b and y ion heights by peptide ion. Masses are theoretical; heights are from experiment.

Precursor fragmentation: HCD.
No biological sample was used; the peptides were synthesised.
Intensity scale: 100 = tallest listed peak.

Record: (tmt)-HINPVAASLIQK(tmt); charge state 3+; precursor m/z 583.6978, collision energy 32
252.671/3 = y2^2+
297.682/42 = b3^2+
309.213/7 = y3^2+
346.208/64 = b4^2+
367.229/6 = b1
376.276/46 = y1
395.742/64 = b5^2+
431.261/77 = b6^2+
466.779/30 = b7^2+
480.313/9 = b2
504.334/100 = y2
510.295/15 = b8^2+
578.369/1 = y9^2+
594.356/59 = b3
617.418/81 = y3
691.409/1 = b4
730.502/16 = y4
790.477/10 = b5
817.534/17 = y5
861.514/9 = b6
888.572/11 = y6
932.552/7 = b7
959.609/19 = y7
1019.584/6 = b8
1132.668/5 = b9
1245.752/1 = b10

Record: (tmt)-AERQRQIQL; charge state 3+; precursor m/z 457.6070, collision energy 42
132.102/30 = y1
260.160/5 = y2
293.679/19 = b3^2+
301.207/26 = b1
357.708/11 = b4^2+
430.250/25 = b2
435.759/100 = b5^2+
471.286/4 = y7^2+
499.788/14 = b6^2+
556.330/19 = b7^2+
586.351/5 = b3
620.360/4 = b8^2+
714.410/7 = b4
785.463/4 = y6

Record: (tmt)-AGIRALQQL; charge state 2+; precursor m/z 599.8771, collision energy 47
132.102/33 = y1
260.160/14 = y2
301.207/58 = b1
314.211/79 = b4^2+
349.729/18 = b5^2+
358.229/100 = b2
388.219/5 = y3
406.271/12 = b6^2+
470.301/26 = b7^2+
471.313/88 = b3
501.303/2 = y4
534.330/4 = b8^2+
627.414/11 = b4
698.451/4 = b5
728.441/7 = y6
811.535/7 = b6
841.525/2 = y7
898.547/9 = y8
939.594/4 = b7

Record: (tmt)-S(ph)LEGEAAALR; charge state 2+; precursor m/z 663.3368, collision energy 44
175.119/100 = y1
288.203/9 = y2
397.169/9 = b1
408.714/3 = y8^2+
501.314/29 = y5
630.357/3 = y6
639.295/5 = b3
687.378/24 = y7
696.317/4 = b4
816.421/20 = y8
825.359/8 = b5
896.396/3 = b6
929.505/6 = y9
967.434/1 = b7

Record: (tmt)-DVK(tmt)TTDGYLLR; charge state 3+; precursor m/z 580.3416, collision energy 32
175.119/36 = y1
288.203/3 = y2
345.197/15 = b1
401.265/4 = b3^2+
444.266/3 = b2
451.789/4 = b4^2+
502.313/3 = b5^2+
559.827/100 = b6^2+
588.337/30 = b7^2+
621.372/66 = y5
648.380/9 = y9^2+
669.869/84 = b8^2+
697.914/37 = y10^2+
726.411/83 = b9^2+
736.399/7 = y6
782.953/39 = b10^2+
837.446/8 = y7
938.494/9 = y8

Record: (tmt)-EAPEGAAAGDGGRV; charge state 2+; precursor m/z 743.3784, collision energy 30
359.213/36 = b1
388.230/100 = y4
430.250/48 = b2
503.257/1 = y5
527.303/2 = b3
528.757/2 = y12^2+
560.279/2 = y6
564.276/3 = y13^2+
631.316/4 = y7
656.345/14 = b4
684.839/18 = b13^2+
702.353/4 = y8
713.367/4 = b5
773.390/2 = y9
784.404/9 = b6
830.411/14 = y10
855.441/9 = b7
926.478/8 = b8
959.454/2 = y11
983.500/2 = b9
1056.507/27 = y12
1098.526/42 = b10
1127.544/15 = y13
1155.548/1 = b11
1212.569/1 = b12

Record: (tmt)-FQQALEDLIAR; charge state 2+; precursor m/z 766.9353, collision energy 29
175.119/25 = y1
246.156/5 = y2
359.240/4 = y3
377.239/25 = b1
472.324/100 = y4
505.297/17 = b2
587.351/19 = y5
633.356/16 = b3
704.393/13 = b4
716.394/6 = y6
817.477/13 = b5
829.478/8 = y7
900.515/10 = y8
946.520/13 = b6
1028.573/10 = y9
1061.547/68 = b7
1156.632/16 = y10
1174.631/12 = b8
1287.715/9 = b9
1358.752/9 = b10

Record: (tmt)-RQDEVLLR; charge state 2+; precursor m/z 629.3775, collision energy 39
175.119/100 = y1
288.203/6 = y2
379.703/18 = b4^2+
386.271/16 = b1
401.287/5 = y3
429.238/18 = b5^2+
485.780/33 = b6^2+
500.355/23 = y4
514.330/3 = b2
542.322/18 = b7^2+
744.425/6 = y6
758.399/14 = b4
857.468/8 = b5
872.484/11 = y7
970.552/17 = b6
1083.636/17 = b7

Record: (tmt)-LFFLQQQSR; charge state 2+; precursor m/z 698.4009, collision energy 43
175.119/58 = y1
262.151/18 = y2
343.254/100 = b1
390.210/13 = y3
490.323/91 = b2
518.268/15 = y4
637.391/94 = b3
646.327/14 = y5
750.475/42 = b4
759.411/14 = y6
878.534/20 = b5
906.479/21 = y7
1006.592/5 = b6
1053.548/36 = y8
1134.651/1 = b7

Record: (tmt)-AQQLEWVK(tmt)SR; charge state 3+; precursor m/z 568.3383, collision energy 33
175.119/20 = y1
262.151/4 = y2
301.207/12 = b1
310.208/3 = y3^2+
359.742/4 = y4^2+
429.266/10 = b2
452.782/100 = y5^2+
517.303/6 = y6^2+
557.324/34 = b3
573.845/6 = y7^2+
619.409/8 = y3
637.875/5 = y8^2+
670.409/15 = b4
701.904/16 = y9^2+
718.477/7 = y4
721.432/20 = b8^2+
764.948/25 = b9^2+
799.451/49 = b5
904.557/7 = y5
985.530/5 = b6
1033.599/4 = y6

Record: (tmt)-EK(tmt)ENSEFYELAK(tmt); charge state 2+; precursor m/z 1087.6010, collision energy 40
359.213/23 = b1
376.276/100 = y1
447.313/59 = y2
560.397/48 = y3
588.319/42 = b6^2+
661.853/29 = b7^2+
689.440/21 = y4
716.471/24 = b2
807.906/29 = b9^2+
845.513/28 = b3
852.503/12 = y5
908.498/8 = y11^2+
959.556/33 = b4
999.571/21 = y6
1046.588/15 = b5
1175.631/51 = b6
1215.646/10 = y8
1322.699/26 = b7
1329.689/8 = y9
1458.731/15 = y10
1614.805/21 = b9

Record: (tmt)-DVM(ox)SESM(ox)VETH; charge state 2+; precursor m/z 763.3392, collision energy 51
156.077/100 = y1
257.124/19 = y2
345.197/52 = b1
386.167/2 = y3
444.266/33 = b2
591.301/8 = b3
678.333/4 = b4
807.376/3 = b5
894.408/3 = b6

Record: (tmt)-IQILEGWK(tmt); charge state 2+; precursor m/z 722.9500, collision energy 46
343.254/71 = b1
376.276/37 = y1
471.313/100 = b2
562.355/10 = y2
584.397/27 = b3
619.377/22 = y3
697.481/12 = b4
748.419/9 = y4
826.524/7 = b5
861.503/7 = y5
883.545/4 = b6
974.587/2 = y6
1102.646/1 = y7

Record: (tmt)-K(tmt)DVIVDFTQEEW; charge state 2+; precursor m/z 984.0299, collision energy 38
205.097/10 = y1
564.855/100 = b6^2+
587.428/5 = b1
638.389/18 = b7^2+
688.913/11 = b8^2+
702.455/19 = b2
752.942/7 = b9^2+
801.523/12 = b3
817.464/3 = b10^2+
914.608/11 = b4
1013.676/5 = b5
1128.703/15 = b6
1275.771/3 = b7
1376.819/1 = b8